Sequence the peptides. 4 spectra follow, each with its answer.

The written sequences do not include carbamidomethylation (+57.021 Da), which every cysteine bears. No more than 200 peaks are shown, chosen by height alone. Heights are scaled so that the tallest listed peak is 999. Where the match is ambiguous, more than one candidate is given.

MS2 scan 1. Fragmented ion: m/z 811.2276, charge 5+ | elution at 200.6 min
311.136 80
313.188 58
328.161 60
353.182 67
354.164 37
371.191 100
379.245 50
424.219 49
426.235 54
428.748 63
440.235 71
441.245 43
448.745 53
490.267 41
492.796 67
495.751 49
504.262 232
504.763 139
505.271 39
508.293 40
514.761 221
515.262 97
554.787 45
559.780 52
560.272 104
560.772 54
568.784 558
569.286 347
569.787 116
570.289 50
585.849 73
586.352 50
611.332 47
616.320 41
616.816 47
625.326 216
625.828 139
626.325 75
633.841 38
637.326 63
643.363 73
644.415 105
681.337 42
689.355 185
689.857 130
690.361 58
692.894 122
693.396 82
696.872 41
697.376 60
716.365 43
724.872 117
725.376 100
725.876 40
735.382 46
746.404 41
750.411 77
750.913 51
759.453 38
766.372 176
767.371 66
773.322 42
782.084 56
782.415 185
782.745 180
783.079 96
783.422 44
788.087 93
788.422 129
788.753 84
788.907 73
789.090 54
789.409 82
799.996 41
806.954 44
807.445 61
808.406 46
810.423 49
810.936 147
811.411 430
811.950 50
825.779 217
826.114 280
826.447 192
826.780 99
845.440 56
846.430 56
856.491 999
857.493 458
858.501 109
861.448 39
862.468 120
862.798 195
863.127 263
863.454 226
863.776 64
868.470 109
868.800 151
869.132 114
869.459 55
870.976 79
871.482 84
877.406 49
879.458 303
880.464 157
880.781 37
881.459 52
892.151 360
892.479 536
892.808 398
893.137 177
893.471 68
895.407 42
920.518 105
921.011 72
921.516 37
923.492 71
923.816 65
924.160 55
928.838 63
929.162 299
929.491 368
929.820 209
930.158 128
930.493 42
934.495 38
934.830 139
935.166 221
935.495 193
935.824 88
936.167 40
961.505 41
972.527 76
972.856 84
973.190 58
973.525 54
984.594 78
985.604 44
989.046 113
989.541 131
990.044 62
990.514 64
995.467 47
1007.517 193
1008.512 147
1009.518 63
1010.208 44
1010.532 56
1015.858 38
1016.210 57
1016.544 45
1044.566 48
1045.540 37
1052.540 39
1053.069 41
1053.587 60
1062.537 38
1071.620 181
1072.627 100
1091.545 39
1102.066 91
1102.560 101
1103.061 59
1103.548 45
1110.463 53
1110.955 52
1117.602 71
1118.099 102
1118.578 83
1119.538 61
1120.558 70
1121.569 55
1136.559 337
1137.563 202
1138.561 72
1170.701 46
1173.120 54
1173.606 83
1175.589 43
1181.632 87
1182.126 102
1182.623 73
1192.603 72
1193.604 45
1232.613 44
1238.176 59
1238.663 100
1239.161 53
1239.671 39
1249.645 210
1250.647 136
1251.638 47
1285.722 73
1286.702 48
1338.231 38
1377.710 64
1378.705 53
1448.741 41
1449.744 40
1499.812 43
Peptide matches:
1) KLHEEEIQELQAQIQEQHVQIDVDVSKPDLTAALR as its M+1 isotope - fairly high
Monoisotopic mass: 4050.1022 Da
Share of listed intensity explained: 68%
Peak identities:
644.42,y6
856.49,y8
428.75,y8++
984.59,y9
492.80,y9++
1071.62,y10
1170.70,y11
585.85,y11++
1285.72,y12
643.36,y12++
692.89,y13++
1499.81,y14
750.41,y14++
806.95,y15++
870.98,y16++
920.52,y17++
989.05,y18++
1053.07,y19++
1117.60,y20++
1181.63,y21++
788.09,y21+++
1238.18,y22++
825.78,y22+++
868.47,y23+++
892.15,y24+++
934.83,y25+++
972.53,y26+++
735.38,y32^5
379.25,b3
508.29,b4
637.33,b5
766.37,b6
879.46,b7
440.24,b7++
1007.52,b8
504.26,b8++
1136.56,b9
568.78,b9++
1249.65,b10
625.33,b10++
1377.71,b11
689.36,b11++
1448.74,b12
724.87,b12++
788.91,b13++
845.44,b14++
1053.59,y10-H2O
862.47,y16-NH3++
1044.57,y19-NH3++
1173.12,y21-NH3++
861.45,b7-H2O
495.75,b8-NH3++
1119.54,b9-NH3
559.78,b9-H2O++
560.27,b9-NH3++
1232.61,b10-NH3
616.32,b10-H2O++
616.82,b10-NH3++
716.37,b12-NH3++
313.19,LQA internal
328.16,QAQ internal
353.18,EIQ-H2O internal
371.19,EIQ internal
441.25,LQAQ internal
504.76,b8++ isotope
560.77,b9-NH3++ isotope
569.29,b9++ isotope
569.79,b9++ 2nd isotope
570.29,b9++ 3rd isotope
586.35,y11++ isotope
625.83,b10++ isotope
626.33,b10++ 2nd isotope
689.86,b11++ isotope
690.36,b11++ 2nd isotope
693.40,y13++ isotope
725.38,b12++ isotope
725.88,b12++ 2nd isotope
750.91,y14++ isotope
767.37,b6 isotope
788.42,y21+++ isotope
788.75,y21+++ 2nd isotope
789.09,y21+++ 3rd isotope
789.41,b13++ isotope
826.11,y22+++ isotope
826.45,y22+++ 2nd isotope
826.78,y22+++ 3rd isotope
857.49,y8 isotope
858.50,y8 2nd isotope
868.80,y23+++ isotope
869.13,y23+++ 2nd isotope
869.46,y23+++ 3rd isotope
871.48,y16++ isotope
880.46,b7 isotope
881.46,b7 2nd isotope
892.48,y24+++ isotope
892.81,y24+++ 2nd isotope
893.14,y24+++ 3rd isotope
935.17,y25+++ isotope
935.50,y25+++ 2nd isotope
935.82,y25+++ 3rd isotope
972.86,y26+++ isotope
973.19,y26+++ 2nd isotope
973.53,y26+++ 3rd isotope
985.60,y9 isotope
989.54,y18++ isotope
990.04,y18++ 2nd isotope
1008.51,b8 isotope
1009.52,b8 2nd isotope
1072.63,y10 isotope
1118.10,y20++ isotope
1137.56,b9 isotope
1138.56,b9 2nd isotope
1182.13,y21++ isotope
1182.62,y21++ 2nd isotope
1250.65,b10 isotope
1378.71,b11 isotope
1449.74,b12 isotope

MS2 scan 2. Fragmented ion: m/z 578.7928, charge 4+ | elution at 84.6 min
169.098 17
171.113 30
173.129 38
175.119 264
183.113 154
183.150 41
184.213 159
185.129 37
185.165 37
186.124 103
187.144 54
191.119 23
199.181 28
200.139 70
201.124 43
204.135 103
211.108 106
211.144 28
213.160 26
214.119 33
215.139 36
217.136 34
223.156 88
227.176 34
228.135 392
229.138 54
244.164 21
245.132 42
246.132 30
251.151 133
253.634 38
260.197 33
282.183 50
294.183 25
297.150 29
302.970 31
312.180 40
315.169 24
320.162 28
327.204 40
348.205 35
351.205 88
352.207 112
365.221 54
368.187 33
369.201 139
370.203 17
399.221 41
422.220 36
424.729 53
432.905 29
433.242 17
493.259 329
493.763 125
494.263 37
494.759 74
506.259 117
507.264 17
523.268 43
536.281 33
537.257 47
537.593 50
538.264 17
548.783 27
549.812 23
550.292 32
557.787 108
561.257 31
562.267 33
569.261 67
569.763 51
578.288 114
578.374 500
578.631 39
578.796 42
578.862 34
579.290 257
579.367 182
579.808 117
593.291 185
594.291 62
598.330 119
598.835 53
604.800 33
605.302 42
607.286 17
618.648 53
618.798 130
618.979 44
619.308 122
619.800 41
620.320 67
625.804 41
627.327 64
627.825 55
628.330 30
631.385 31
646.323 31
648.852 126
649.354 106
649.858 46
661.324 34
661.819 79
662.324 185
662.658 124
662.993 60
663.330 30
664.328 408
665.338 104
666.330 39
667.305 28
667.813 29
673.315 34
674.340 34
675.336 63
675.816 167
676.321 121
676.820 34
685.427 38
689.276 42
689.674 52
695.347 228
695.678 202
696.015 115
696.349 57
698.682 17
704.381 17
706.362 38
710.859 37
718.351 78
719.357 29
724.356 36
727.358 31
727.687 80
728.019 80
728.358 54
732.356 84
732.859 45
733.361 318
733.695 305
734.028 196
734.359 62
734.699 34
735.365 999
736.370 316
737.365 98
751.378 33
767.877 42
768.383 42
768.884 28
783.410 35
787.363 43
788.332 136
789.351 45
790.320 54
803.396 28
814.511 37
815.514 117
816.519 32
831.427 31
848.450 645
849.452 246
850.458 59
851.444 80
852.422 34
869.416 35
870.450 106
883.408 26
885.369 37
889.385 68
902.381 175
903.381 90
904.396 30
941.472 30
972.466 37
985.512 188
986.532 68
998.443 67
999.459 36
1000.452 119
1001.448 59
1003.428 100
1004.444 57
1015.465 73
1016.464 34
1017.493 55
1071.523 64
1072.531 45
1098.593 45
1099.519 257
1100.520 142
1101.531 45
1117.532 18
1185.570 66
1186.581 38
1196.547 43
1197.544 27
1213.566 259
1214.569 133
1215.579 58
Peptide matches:
1) INVMNRGDDTPLHLAASHGHR as its M+1 isotope - fairly high
Monoisotopic mass: 2310.1400 Da
Share of listed intensity explained: 54%
Peak identities:
175.12,y1
312.18,y2
369.20,y3
506.26,y4
253.63,y4++
593.29,y5
297.15,y5++
664.33,y6
735.37,y7
368.19,y7++
848.45,y8
424.73,y8++
985.51,y9
493.26,y9++
1098.59,y10
598.33,y11++
399.22,y11+++
648.85,y12++
432.91,y12+++
706.36,y13++
618.65,y17+++
662.32,y18+++
695.35,y19+++
733.36,y20+++
228.14,b2
327.20,b3
1015.47,b9
1213.57,b11
607.29,b11++
732.36,b13++
646.32,y6-H2O
831.43,y8-NH3
211.11,b2-NH3
883.41,b8-NH3
998.44,b9-NH3
1196.55,b11-NH3
200.14,a2
1185.57,a11
183.15,PL-CO internal
185.13,LA internal
186.12,NV-CO internal
211.14,PL internal
214.12,NV internal
223.16,LH-CO internal
251.15,LH internal
348.21,PLH internal
229.14,b2 isotope
370.20,y3 isotope
433.24,y12+++ isotope
493.76,y9++ isotope
494.26,y9++ 2nd isotope
507.26,y4 isotope
594.29,y5 isotope
598.84,y11++ isotope
618.98,y17+++ isotope
649.35,y12++ isotope
649.86,y12++ 2nd isotope
662.66,y18+++ isotope
662.99,y18+++ 2nd isotope
663.33,y18+++ 3rd isotope
695.68,y19+++ isotope
696.02,y19+++ 2nd isotope
696.35,y19+++ 3rd isotope
732.86,b13++ isotope
733.70,y20+++ isotope
734.03,y20+++ 2nd isotope
734.36,y20+++ 3rd isotope
736.37,y7 isotope
849.45,y8 isotope
850.46,y8 2nd isotope
1016.46,b9 isotope
1186.58,a11 isotope
1197.54,b11-NH3 isotope
1214.57,b11 isotope
1215.58,b11 2nd isotope

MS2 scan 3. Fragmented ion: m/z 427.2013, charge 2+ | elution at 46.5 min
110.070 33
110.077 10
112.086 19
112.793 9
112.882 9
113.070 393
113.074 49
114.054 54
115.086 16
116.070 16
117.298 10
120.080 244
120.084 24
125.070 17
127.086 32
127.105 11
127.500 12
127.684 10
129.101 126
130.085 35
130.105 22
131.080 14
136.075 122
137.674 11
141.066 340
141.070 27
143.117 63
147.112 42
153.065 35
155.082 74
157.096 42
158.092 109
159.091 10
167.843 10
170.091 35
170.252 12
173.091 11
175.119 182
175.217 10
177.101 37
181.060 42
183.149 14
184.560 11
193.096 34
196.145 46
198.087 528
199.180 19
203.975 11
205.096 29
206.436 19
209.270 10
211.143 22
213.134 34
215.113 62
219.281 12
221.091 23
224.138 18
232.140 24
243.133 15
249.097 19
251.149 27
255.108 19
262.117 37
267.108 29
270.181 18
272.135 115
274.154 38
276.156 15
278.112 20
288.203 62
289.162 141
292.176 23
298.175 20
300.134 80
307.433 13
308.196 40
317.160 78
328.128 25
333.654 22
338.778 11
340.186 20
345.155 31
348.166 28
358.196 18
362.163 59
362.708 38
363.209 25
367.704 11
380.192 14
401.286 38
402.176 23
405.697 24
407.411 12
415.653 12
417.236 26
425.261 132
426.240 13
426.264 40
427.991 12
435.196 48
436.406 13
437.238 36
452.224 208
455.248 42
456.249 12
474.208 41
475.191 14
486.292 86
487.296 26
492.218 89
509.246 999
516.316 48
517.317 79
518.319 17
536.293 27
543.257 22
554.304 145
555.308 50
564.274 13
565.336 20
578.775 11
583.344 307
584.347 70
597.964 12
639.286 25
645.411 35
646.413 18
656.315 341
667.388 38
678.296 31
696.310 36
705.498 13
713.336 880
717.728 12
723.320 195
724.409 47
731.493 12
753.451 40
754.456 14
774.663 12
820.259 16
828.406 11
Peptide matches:
1) [+43.0058]-PGFGYGGR - high
Monoisotopic mass: 852.3879 Da
Precursor error: +0.2 ppm
Share of listed intensity explained: 59%
Peak identities:
175.12,y1
232.14,y2
289.16,y3
452.22,y4
509.25,y5
656.32,y6
713.34,y7
141.07,b1
198.09,b2
345.16,b3
402.18,b4
158.09,y1-NH3
215.11,y2-NH3
272.14,y3-NH3
435.20,y4-NH3
492.22,y5-NH3
639.29,y6-NH3
696.31,y7-NH3
113.07,a1
170.09,a2
317.16,a3
177.10,GF-CO internal
193.10,GY-CO internal
205.10,GF internal
221.09,GY internal
262.12,GFG internal
278.11,GYG internal
112.09,immonium R-NH3
120.08,immonium F
136.08,immonium Y

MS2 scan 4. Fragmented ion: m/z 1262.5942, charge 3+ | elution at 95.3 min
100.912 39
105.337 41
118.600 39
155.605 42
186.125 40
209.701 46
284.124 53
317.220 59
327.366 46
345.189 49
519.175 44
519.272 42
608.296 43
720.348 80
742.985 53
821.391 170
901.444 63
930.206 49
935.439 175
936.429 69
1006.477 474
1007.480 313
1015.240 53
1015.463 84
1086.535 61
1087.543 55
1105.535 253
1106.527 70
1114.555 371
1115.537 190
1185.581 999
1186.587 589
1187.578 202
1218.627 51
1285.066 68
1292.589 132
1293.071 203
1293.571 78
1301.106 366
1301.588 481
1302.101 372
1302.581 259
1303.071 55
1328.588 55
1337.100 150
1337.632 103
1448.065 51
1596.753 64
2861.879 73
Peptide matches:
1) STRPGSSDINVAPGEQGPDQEETNTLVANTSNSN[+0.9840]GLK - fairly high
Monoisotopic mass: 3784.7624 Da
Precursor error: -0.4 ppm
Share of listed intensity explained: 58%
Peak identities:
317.22,y3
519.27,y5
720.35,y7
821.39,y8
935.44,y9
1006.48,y10
1105.54,y11
1218.63,y12
1301.11,y25++
345.19,b3
901.44,b9
1015.46,b10
1114.56,b11
1185.58,b12
1596.75,b16
1292.59,y25-NH3++
284.12,PGE internal
1007.48,y10 isotope
1186.59,b12 isotope

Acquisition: The sample derives from Homo sapiens. Protein cleavage by trypsin. Ion dissociation was performed by HCD.